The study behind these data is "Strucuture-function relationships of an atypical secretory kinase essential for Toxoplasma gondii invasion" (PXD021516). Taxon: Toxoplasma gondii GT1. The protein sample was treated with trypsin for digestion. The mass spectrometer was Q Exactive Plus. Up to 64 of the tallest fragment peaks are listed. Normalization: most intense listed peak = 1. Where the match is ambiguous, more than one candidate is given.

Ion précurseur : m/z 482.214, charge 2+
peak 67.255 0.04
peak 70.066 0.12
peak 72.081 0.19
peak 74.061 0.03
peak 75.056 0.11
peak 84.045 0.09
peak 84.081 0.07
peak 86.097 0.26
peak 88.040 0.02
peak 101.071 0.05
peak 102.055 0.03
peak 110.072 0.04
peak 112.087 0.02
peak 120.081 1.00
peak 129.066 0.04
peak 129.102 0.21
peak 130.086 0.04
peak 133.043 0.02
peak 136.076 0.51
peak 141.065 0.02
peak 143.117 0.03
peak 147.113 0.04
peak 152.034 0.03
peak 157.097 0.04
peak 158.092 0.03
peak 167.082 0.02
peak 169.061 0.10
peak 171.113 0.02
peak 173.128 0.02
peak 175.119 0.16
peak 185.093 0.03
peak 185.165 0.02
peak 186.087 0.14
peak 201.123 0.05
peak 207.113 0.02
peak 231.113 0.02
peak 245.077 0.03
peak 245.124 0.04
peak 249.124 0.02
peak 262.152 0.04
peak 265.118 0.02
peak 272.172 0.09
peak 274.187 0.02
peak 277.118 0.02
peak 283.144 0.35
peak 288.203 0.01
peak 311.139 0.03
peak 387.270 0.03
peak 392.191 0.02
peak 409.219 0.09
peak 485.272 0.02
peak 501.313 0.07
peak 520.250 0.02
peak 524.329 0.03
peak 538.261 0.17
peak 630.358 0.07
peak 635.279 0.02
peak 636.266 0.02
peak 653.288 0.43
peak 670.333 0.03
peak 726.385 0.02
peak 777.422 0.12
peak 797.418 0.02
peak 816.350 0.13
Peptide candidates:
1) FYDEFSR (confidence 0.99)
Modifications: none; Intensity explained: 58%; Backbone bonds with an ion: 6 of 6; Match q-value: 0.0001; Neutral mass: 962.413 Da; Order not shown by the fragments: none
Ions assigned: 84.045 (imm(E-18)), 88.040 (imm(D)), 102.055 (imm(E)), 112.087 (imm(R-17)), 120.081 (imm(F)), 136.076 (imm(Y)), 158.092 (y1-17), 175.119 (y1), 245.077 (int(DE)), 245.124 (y2-17), 249.124 (int(EF-28)), 262.152 (y2), 277.118 (int(EF)), 283.144 (a2), 311.139 (b2), 392.191 (y3-17), 409.219 (y3), 520.250 (y4-18), 538.261 (y4), 635.279 (y5-18), 636.266 (y5-17), 653.288 (y5), 816.350 (y6)